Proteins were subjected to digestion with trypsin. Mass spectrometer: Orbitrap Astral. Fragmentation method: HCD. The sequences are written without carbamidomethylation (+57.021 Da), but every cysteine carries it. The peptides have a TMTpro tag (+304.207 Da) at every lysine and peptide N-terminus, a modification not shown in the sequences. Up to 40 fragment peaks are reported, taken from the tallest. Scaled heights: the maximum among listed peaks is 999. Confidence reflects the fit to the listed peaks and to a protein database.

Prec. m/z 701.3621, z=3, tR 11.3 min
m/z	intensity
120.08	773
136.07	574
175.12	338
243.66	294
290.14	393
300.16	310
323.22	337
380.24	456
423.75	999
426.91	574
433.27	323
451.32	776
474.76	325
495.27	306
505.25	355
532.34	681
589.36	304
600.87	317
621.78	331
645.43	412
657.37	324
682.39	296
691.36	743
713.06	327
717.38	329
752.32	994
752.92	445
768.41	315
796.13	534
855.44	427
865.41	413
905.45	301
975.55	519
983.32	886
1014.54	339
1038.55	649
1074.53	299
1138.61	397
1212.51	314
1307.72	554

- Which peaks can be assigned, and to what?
  y1+: 175.12
y2+: 290.14
y6+: 752.32
y7+: 865.41
b1+: 433.27
b2+: 532.34
b3+: 645.43
b7+: 1138.61
internal LGE: 300.16
imm(F): 120.08
imm(Y): 136.07

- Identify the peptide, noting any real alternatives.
  1. QVLNSYEVLGEEFDR 0.99

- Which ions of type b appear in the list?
  b1, b2, b3 and b7.